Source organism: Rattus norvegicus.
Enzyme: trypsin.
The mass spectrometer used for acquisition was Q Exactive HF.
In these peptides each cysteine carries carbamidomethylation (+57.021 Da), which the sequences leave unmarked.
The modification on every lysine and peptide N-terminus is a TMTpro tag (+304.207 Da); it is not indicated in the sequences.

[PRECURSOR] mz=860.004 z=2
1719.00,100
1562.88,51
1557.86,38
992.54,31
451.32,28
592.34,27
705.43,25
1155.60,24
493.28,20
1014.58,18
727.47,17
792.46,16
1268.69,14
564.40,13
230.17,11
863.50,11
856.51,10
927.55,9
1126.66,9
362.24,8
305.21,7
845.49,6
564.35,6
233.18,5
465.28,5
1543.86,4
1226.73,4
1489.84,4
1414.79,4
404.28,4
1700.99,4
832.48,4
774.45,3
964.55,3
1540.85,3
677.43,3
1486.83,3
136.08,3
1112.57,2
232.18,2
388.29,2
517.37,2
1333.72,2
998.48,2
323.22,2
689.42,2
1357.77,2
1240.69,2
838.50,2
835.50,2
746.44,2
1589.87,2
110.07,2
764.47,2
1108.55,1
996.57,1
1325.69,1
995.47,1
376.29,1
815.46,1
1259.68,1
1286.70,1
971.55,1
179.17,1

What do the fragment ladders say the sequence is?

The 2+ precursor ion, m/z 860.004, has neutral mass 1717.993 Da.

y series (read from the C-terminus; start 19.018, water plus a proton):
y1 451.32: +432.30 = K(+304.21)
y2 564.40: +113.08 = L/I
y3 727.47: +163.07 = Y
y4 856.51: +129.04 = E
y5 927.55: +71.04 = A
y6 1014.58: +87.03 = S
y8 1226.73: +212.15 = a gap that fits L/I + V (order open)
y9 1357.77: +131.04 = M
Delta mass, final y ion to intact peptide (MH+): 361.23 = G with the terminal +304.21

b ions in order from the N-terminus, measured from a proton (1.007):
b1 362.24: +361.23 = G with the terminal +304.21
b2 493.28: +131.04 = M
b3 592.34: +99.06 = V
b4 705.43: +113.09 = L/I
b5 792.46: +87.03 = S
b6 863.50: +71.04 = A
b7 992.54: +129.04 = E
b8 1155.60: +163.06 = Y
b9 1268.69: +113.09 = L/I
The whole peptide (MH+ - H2O) lies 432.30 above the last b ion, matching K(+304.21)

With a calculated mass of 1717.993 Da, GMVLSAEYIK is the matched peptide. Note that the steps do not separate L from I.

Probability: 99%
Peak assignments: {"immonium Y": 136.08, "whole tag": 305.21, "b1": 362.24, "y1": 451.32, "a2": 465.28, "b2": 493.28, "a3": 564.35, "y2": 564.40, "b3": 592.34, "a4": 677.43, "b4": 705.43, "y3": 727.47, "a5": 764.47, "b5-H2O": 774.45, "b5": 792.46, "a6": 835.50, "y4-H2O": 838.50, "b6-H2O": 845.49, "y4": 856.51, "b6": 863.50, "y5": 927.55, "a7": 964.55, "b7": 992.54, "y6-H2O": 996.57, "y6": 1014.58, "b8": 1155.60, "y8": 1226.73, "a9": 1240.69, "b9": 1268.69, "y9": 1357.77, "p": 1719.00}